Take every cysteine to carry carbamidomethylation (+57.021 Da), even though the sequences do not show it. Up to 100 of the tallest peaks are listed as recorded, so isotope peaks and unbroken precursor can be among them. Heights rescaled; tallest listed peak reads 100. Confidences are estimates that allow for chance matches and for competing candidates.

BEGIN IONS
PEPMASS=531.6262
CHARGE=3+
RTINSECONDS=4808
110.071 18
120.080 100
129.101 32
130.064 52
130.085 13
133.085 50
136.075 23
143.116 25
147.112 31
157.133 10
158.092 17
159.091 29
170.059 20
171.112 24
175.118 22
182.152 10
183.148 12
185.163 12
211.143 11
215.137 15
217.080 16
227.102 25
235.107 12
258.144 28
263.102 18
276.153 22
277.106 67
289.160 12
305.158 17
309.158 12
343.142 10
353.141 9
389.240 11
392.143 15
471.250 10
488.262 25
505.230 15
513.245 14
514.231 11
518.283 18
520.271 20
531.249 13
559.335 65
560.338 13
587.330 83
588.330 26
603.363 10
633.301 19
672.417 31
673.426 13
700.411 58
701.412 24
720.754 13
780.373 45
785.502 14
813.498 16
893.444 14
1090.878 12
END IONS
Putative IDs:
1. RPFSVILFDEIEK 99%
Modified residues: none; Calculated monoisotopic mass: 1591.8610 Da; Precursor error: -2.6 ppm; Matched intensity: 53%; Bond coverage: 9 of 12; Protein match: Chaperone protein ClpB (clpB, A0A0K2GCG7); Protein's organism: Nitrospira moscoviensis; Order not fixed by the main ion series: R1-S4
Matched peaks: imm F = 120.080, b5 = 587.330, a5 = 559.335, b6 = 700.411, y6 = 780.373, y1-18 = 129.101, a6 = 672.417, y1 = 147.112, y2-18 = 258.144, b5+i = 588.330, b4 = 488.262, b6+i = 701.412, y2 = 276.153, y5 = 633.301, y4 = 518.283, b7 = 813.498, int. FDE = 392.143, int. LFDE = 505.230, a7 = 785.502, y7 = 893.444, y1-17 = 130.085, a5+i = 560.338, a6+i = 673.426, y3 = 389.240

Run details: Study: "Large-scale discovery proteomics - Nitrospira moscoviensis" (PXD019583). Taxonomy: Nitrospira moscoviensis. Recorded for this sample: run type: fraction series; strain: M-1; genome: NZ_CP011801.1; material: cells; medium: NOB mineral salts medium with nitrite; setting: membrane bioreactor, steady state; extract: soluble protein fraction, high pH reversed-phase fractionated; fraction: high pH fraction 8. Proteolytic enzyme: trypsin. Acquisition instrument: Q Exactive.